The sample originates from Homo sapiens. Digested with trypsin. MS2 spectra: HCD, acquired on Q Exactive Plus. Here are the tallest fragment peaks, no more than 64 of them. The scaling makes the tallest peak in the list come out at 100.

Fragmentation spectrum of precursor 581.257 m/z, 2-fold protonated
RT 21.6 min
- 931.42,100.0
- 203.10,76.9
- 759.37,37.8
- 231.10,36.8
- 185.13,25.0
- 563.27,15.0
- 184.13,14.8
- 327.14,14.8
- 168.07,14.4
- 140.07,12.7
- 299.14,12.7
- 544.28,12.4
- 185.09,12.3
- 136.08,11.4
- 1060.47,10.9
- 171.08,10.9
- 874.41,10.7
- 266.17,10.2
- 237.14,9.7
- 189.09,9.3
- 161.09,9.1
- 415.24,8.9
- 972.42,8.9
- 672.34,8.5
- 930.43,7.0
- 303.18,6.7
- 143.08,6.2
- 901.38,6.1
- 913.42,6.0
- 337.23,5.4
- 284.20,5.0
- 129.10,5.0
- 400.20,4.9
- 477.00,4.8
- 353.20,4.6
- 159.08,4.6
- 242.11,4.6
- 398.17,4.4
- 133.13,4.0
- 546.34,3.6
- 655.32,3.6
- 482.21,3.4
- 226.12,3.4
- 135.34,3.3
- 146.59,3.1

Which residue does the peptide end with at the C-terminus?
The residue is arginine (R).

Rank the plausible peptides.
TEGDSQEMVR[Label:13C(6)15N(4)]
Probability: 99%

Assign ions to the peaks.
y1 185.13, a2 203.10, b2 231.10, y2 284.20, y3 415.24, y4 544.28, y5 672.34, y6 759.37, y7 874.41, y8-H2O 913.42, y8 931.42

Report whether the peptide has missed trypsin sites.
It has none.